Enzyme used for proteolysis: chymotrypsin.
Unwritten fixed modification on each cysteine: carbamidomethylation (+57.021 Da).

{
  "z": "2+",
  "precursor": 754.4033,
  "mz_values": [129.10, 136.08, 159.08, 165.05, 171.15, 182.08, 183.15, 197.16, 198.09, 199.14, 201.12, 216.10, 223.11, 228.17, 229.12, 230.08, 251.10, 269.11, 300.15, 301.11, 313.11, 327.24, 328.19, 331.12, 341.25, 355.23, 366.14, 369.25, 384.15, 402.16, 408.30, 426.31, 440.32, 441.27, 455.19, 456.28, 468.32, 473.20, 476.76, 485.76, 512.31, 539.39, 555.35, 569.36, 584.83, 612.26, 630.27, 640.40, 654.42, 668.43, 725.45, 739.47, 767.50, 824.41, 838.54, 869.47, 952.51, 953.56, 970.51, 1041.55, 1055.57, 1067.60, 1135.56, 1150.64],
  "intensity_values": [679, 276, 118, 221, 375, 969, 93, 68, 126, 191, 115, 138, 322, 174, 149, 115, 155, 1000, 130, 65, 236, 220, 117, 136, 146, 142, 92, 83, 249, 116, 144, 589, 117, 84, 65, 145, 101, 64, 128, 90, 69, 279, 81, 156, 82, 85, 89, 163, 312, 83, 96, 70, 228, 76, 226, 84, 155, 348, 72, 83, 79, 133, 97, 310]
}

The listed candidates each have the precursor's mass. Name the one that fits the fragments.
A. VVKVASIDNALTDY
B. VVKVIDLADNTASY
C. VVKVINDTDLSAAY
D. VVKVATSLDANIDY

Chosen: B (VVKVIDLADNTASY).

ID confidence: 99%
Assignments: Imm-Y (136.08); internal AS (159.08); a2 (171.15); y1 (182.08); internal NT-H2O (198.09); b2 (199.14); internal ID-CO (201.12); internal NT (216.10); internal VK (228.17); internal ID (229.12); internal DN (230.08); y2-H2O (251.10); y2 (269.11); internal DLA (300.15); internal ADN (301.11); internal DNT-H2O (313.11); b3 (327.24); internal VID (328.19); internal DNT (331.12); internal KVI (341.25); internal ADNT (402.16); b4-H2O (408.30); b4 (426.31); internal VKVI (440.32); internal VIDL (441.27); internal KVID (456.28); b5 (539.39); b11^2+ (584.83); b6 (654.42); b7 (767.50); b8 (838.54); b9 (953.56); b10 (1067.60); b11-H2O (1150.64)